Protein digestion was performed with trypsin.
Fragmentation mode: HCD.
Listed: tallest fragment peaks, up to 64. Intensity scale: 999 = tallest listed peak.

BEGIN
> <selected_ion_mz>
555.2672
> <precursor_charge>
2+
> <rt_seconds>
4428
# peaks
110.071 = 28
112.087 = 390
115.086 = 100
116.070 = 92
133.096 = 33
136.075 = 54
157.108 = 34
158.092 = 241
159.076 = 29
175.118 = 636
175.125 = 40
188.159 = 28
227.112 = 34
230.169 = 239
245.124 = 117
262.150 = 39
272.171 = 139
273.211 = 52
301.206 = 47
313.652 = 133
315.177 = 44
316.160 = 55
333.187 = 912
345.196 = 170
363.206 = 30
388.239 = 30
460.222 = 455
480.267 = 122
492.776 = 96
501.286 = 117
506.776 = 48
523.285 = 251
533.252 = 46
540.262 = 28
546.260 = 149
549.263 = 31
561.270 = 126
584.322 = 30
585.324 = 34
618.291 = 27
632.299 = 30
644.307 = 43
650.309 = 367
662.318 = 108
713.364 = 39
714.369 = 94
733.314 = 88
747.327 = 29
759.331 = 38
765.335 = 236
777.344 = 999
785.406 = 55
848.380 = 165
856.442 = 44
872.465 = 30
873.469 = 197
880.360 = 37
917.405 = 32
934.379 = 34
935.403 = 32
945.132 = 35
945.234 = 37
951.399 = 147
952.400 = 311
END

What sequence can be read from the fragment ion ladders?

Charge 2+ and m/z 555.2672 put the neutral mass of the precursor at 1108.520 Da.

Here is the y series, read from the C-terminus and starting from water plus a proton (19.018):
y1 175.118: +156.100 = R
y2 262.150: +87.032 = S
y3 333.187: +71.037 = A
y5 549.263: +216.076 = maybe D + T, or E + S; order not shown
y6 650.309: +101.046 = T
y7 765.335: +115.026 = D
Last y ion to MH+: 344.19 = D with the terminal +229.16

We read the b series from the N-terminus, starting from a proton (1.007):
b1 345.196: +344.189 = D with the terminal +229.16
b2 460.222: +115.026 = D
b3 561.270: +101.048 = T
b4 662.318: +101.048 = T
b5 777.344: +115.026 = D
b6 848.380: +71.036 = A
Last b -> MH+ - H2O (whole peptide): 243.14 = maybe R + S; order not shown

With a calculated mass of 1108.520 Da, (tmt)-DDTTDASR is the matched peptide.

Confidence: very high
Ion assignments: [(175.12, "y1"), (262.15, "y2"), (333.19, "y3"), (549.26, "y5"), (650.31, "y6"), (765.34, "y7"), (345.20, "b1"), (460.22, "b2"), (561.27, "b3"), (662.32, "b4"), (777.34, "b5"), (848.38, "b6"), (157.11, "y1-H2O"), (158.09, "y1-NH3"), (245.12, "y2-NH3"), (315.18, "y3-H2O"), (316.16, "y3-NH3"), (632.30, "y6-H2O"), (747.33, "y7-H2O"), (644.31, "b4-H2O"), (759.33, "b5-H2O"), (917.41, "b7-H2O"), (546.26, "prec-H2O^2"), (159.08, "AS internal"), (112.09, "imm(R-NH3)"), (230.17, "intact tag")]